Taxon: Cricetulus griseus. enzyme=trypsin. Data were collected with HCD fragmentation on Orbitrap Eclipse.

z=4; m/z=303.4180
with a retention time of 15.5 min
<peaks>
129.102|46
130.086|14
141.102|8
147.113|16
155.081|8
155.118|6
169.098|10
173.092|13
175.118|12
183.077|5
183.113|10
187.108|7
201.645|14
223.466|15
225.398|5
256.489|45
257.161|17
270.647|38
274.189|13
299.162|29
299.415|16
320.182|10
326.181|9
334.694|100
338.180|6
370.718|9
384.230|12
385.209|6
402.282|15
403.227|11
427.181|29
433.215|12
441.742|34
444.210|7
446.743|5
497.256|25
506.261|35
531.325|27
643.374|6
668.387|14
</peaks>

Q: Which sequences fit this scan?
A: KAEDVHEVRK 0.99

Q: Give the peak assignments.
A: y1-H2O 129.102 | y1-NH3 130.086 | y1 147.113 | b2-NH3 183.113 | y3++ 201.645 | y5+++ 223.466 | y6+++ 256.489 | y4-H2O++ 257.161 | precursor-NH3++++ 299.162 | precursor-NH3++++ isotope 299.415 | y5-NH3++ 326.181 | y5++ 334.694 | y6++ 384.230 | y3 402.282 | b4-NH3 427.181 | y7++ 441.742 | b4 444.210 | y8-H2O++ 497.256 | y8++ 506.261 | y4 531.325 | y5 668.387

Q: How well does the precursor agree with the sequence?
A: Computed m/z 303.4189, giving -3.0 ppm error.

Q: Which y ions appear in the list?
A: y1, y3, y4, y5, y6, y7 and y8.

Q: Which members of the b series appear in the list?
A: b4.

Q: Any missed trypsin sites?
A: Missed cleavages: 2; C-terminal to K1 and R9.